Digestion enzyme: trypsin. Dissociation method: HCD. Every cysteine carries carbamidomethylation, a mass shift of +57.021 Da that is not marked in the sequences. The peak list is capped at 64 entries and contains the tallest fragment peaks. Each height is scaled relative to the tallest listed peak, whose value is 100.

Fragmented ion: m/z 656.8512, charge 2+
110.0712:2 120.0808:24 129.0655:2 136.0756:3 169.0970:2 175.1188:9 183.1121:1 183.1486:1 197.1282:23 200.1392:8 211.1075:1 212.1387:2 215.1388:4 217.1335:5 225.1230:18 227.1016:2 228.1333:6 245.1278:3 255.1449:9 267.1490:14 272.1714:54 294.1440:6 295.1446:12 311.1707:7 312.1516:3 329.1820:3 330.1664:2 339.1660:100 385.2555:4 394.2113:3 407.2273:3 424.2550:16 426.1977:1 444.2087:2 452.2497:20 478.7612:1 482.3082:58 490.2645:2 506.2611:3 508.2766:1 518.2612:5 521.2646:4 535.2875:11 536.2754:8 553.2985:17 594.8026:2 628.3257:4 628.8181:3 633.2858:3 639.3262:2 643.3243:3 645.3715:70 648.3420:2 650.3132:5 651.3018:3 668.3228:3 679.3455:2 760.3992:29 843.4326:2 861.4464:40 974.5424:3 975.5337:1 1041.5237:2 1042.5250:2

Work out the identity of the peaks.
[(136.0756, "imm(Y)"), (175.1188, "y1"), (197.1282, "a2"), (200.1392, "internal IN-CO"), (215.1388, "internal LT"), (225.1230, "b2"), (228.1333, "internal IN"), (255.1449, "y2-NH3"), (272.1714, "y2"), (311.1707, "a3"), (329.1820, "internal NLT"), (330.1664, "internal LTD"), (339.1660, "b3"), (385.2555, "y3"), (424.2550, "a4"), (444.2087, "internal NLTD"), (452.2497, "b4"), (478.7612, "y8-H2O^2+"), (482.3082, "y4"), (535.2875, "b5-H2O"), (536.2754, "b5-NH3"), (553.2985, "b5"), (645.3715, "y5"), (650.3132, "b6-H2O"), (651.3018, "b6-NH3"), (668.3228, "b6"), (760.3992, "y6"), (843.4326, "y7-H2O"), (861.4464, "y7"), (1041.5237, "b9"), (1042.5250, "b9 13C")]

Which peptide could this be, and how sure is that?
(pyro)-QINLTDYPIPR (confidence 0.99)